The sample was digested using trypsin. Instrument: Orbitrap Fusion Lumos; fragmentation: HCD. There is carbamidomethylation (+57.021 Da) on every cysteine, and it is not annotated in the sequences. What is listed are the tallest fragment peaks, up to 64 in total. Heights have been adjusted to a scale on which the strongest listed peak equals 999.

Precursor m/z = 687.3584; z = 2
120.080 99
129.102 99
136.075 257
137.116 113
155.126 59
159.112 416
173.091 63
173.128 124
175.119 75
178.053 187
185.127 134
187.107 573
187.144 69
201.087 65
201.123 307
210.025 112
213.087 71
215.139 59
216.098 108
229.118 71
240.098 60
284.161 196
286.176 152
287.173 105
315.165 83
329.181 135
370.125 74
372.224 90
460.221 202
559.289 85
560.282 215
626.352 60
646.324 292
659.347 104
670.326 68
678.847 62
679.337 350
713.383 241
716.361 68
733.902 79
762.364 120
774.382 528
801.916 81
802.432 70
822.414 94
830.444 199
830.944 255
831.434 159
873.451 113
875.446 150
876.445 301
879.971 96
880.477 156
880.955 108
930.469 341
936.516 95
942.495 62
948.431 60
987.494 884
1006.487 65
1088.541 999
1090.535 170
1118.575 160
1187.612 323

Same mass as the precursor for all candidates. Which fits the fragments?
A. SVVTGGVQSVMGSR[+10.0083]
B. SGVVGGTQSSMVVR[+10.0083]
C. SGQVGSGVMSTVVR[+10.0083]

A: SVVTGGVQSVMGSR[+10.0083].

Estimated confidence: almost certain, 99%
Peaks accounted for: 185.127 is y1, 329.181 is y3, 460.221 is y4, 559.289 is y5, 646.324 is y6, 774.382 is y7, 873.451 is y8, 930.469 is y9, 987.494 is y10, 1088.541 is y11, 1187.612 is y12, 187.107 is b2, 286.176 is b3, 159.112 is a2, 678.847 is prec-17^2, 173.128 is int VT-28, 201.123 is int VT, 216.098 is int QS, 315.165 is int VQS